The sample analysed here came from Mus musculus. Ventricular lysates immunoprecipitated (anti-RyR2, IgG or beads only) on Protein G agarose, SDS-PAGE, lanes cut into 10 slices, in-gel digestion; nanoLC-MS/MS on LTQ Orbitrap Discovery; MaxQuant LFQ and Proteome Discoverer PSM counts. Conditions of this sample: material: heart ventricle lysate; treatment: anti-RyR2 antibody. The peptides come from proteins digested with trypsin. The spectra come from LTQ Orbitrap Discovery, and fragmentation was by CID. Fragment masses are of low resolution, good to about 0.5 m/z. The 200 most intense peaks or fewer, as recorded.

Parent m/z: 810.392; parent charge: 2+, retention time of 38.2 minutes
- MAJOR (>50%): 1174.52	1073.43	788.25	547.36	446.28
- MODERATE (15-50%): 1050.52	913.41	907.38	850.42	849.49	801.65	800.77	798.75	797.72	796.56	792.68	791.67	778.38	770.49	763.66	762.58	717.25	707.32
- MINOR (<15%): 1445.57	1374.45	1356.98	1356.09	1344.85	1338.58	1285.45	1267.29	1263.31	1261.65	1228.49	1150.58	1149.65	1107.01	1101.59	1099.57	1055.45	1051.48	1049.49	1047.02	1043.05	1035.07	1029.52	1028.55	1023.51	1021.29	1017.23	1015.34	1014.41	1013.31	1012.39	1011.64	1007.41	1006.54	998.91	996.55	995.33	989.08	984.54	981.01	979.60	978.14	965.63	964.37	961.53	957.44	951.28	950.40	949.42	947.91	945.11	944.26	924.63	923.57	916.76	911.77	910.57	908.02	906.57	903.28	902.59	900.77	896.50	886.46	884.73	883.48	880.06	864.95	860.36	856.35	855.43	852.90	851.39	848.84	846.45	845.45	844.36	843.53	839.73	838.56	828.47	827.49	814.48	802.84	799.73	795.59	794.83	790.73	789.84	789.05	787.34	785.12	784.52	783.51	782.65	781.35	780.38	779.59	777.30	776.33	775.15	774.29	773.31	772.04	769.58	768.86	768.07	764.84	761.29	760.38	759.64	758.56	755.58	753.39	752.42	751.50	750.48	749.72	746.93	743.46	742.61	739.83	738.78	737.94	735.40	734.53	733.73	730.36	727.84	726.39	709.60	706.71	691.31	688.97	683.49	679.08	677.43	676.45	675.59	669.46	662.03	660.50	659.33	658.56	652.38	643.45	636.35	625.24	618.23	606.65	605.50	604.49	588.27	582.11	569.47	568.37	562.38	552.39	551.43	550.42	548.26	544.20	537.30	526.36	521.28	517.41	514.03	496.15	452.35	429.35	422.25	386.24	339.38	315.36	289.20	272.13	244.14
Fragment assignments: y3 446.28; y4 547.36; y6 717.25; y7 814.48; y8 913.41; y9 984.54; y10 1099.57; y11 1228.49; b4 521.28; b5 636.35; b6 707.32; b8 903.28; b10 1073.43; b11 1174.52; b13 1445.57; b5-H2O 618.23; b7-H2O 788.25; b10-H2O 1055.45; y4 isotope 548.26
Best candidate: VYEEDAVPGLTPC(pam)R (confidence 40%)
Measured neutral mass: 1618.769 Da